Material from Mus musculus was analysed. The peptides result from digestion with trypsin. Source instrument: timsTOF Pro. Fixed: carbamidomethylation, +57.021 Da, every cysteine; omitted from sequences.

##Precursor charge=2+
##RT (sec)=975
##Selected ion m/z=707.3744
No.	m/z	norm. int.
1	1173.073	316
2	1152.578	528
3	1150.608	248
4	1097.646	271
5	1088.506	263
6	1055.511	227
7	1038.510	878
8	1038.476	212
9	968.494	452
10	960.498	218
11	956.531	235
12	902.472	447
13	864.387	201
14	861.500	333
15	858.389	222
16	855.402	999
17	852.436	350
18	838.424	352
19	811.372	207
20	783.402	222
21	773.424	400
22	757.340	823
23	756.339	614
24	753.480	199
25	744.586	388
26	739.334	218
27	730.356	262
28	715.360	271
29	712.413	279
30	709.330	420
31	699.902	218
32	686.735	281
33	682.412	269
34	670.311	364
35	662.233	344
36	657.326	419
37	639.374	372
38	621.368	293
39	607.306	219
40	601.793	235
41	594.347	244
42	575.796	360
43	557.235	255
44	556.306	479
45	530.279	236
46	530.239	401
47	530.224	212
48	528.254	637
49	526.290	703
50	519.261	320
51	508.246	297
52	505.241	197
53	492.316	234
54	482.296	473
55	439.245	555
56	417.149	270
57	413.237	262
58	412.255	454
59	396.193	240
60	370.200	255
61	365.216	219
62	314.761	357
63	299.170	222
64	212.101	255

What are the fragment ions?
m/z 299.170: b(3) +NAL
m/z 530.239: b(5) +CA
m/z 756.339: b(7) +PE
m/z 855.402: b(8) +V
m/z 968.494: b(9) +I
m/z 1055.511: b(10) +S
m/z 1038.476: b(10)-NH3
m/z 1150.608: b(11)-H2O

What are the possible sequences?
1. NALCAPEVISLIN: 98%

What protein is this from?
FAS-associated factor 2 (Faf2, Q3TDN2), residues 191 to 203.

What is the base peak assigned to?
It is b(8) at m/z 855.402: the first 8 residues (NALCAPEV), charge 1+.